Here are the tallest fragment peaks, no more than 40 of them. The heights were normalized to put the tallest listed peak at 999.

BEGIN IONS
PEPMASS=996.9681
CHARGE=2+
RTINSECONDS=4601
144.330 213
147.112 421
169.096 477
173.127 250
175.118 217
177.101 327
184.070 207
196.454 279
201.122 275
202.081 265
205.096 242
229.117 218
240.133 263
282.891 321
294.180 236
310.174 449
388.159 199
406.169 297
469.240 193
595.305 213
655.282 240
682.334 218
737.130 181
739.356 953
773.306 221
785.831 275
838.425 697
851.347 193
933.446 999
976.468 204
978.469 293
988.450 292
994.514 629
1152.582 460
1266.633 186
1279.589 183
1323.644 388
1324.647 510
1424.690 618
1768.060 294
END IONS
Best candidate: GFNSYTGNSAGVVGSGEVYK, probability 99%
Mods: none | Calculated mass: 1991.9225 Da | Precursor mass error: -0.4 ppm | Cleavages seen: 13 of 19 | Source protein: Afadin (AFDN, A0A671V565) | Location: 1817-1836 | Species: Sparus aurata | Order not shown by the fragments: G1-F2, N3-S4, S9-A10, G11-V12, G16-V18
Matched peaks: 739.356: y7, 838.425: y8, 994.514: y10, 1424.690: y15, 1324.647: y14+i, 1152.582: y12, 310.174: y2, 147.112: y1, 1323.644: y14, 177.101: a2, 406.169: b4, 988.450: precursor-NH3^2, 201.122: internal EV-CO, 202.081: internal NS, 205.096: b2, 682.334: y6, 229.117: internal EV, 595.305: y5, 184.070: internal NS-H2O, 388.159: b4-H2O, 1266.633: y13

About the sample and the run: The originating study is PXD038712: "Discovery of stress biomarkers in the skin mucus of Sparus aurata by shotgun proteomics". The sample was taken from Sparus aurata. Experimental condition: material: skin mucus; treatment: hypoxia. The proteins were cleaved with trypsin. Measured on Q Exactive.